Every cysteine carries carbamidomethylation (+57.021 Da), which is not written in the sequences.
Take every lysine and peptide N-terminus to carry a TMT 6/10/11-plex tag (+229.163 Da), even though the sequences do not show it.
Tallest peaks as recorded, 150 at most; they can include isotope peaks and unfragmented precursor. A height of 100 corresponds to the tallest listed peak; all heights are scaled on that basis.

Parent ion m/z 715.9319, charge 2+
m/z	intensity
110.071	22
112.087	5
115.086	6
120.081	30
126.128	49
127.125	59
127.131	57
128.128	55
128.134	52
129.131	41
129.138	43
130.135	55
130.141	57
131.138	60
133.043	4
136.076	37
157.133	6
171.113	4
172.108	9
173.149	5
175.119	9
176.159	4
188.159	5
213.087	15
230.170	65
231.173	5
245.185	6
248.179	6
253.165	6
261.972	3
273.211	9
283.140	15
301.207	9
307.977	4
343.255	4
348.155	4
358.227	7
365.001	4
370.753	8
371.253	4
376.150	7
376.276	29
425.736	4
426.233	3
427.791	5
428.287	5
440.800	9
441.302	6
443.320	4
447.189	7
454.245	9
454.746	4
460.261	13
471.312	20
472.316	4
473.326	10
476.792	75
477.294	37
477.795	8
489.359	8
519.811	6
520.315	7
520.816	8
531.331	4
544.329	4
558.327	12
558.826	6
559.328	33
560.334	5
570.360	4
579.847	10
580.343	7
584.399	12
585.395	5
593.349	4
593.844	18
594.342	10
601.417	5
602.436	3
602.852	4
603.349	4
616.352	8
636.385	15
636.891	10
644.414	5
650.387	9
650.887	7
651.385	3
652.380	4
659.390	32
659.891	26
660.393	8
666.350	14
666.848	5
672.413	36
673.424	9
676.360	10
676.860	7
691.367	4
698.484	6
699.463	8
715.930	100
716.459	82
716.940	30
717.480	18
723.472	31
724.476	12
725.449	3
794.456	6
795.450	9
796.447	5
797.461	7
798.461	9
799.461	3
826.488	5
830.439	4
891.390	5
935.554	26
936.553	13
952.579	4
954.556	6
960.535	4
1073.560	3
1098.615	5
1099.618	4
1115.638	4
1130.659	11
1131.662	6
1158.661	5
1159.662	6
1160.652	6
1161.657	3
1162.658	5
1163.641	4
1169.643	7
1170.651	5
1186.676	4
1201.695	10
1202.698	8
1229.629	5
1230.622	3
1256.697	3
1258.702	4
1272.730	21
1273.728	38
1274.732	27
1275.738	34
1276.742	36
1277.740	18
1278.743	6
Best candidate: AGLLRPDYALL
Reliability: 99%
Formula: C64[13C]4H112N15[15N]O17 | Theoretical neutral mass: 1429.8496 Da | Precursor error: -0.2 ppm | Intensity explained: 53% | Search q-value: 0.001 | From protein: N-acetylmuramoyl-L-alanine amidase (PGLYRP2, Q96PD5)
Annotation:
245.185	y2
691.367	y6
1130.659	y10
301.207	b1
358.227	b2
471.312	b3
584.399	b4
370.753	b5^2
952.579	b7
476.792	b7^2
1115.638	b8
558.327	b8^2
1186.676	b9
593.844	b9^2
650.387	b10^2
830.439	y7-NH3
723.472	b5-NH3
935.554	b7-NH3
1098.615	b8-NH3
1169.643	b9-NH3
273.211	a1
443.320	a3
715.930	precursor^2
376.150	internal PDY
447.189	internal PDYA
112.087	immonium R-NH3
136.076	immonium Y
230.170	intact tag
126.128	reporter
127.125	reporter
127.131	reporter
128.128	reporter
128.134	reporter
129.131	reporter
129.138	reporter
130.135	reporter
130.141	reporter
131.138	reporter
231.173	intact tag M+1
371.253	b5^2 M+1
472.316	b3 M+1
477.294	b7^2 M+1
477.795	b7^2 M+2
558.826	b8^2 M+1
594.342	b9^2 M+1
650.887	b10^2 M+1
651.385	b10^2 M+2
724.476	b5-NH3 M+1
936.553	b7-NH3 M+1
1099.618	b8-NH3 M+1
1131.662	y10 M+1
1170.651	b9-NH3 M+1

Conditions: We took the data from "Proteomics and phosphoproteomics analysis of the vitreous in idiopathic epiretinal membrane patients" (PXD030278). Sample: Homo sapiens. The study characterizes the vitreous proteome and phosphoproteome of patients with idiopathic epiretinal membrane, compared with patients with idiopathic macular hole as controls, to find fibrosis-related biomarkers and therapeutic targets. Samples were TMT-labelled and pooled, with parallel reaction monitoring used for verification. Protein cleavage by trypsin. Spectra were acquired by HCD fragmentation; the instrument was Orbitrap Exploris 480.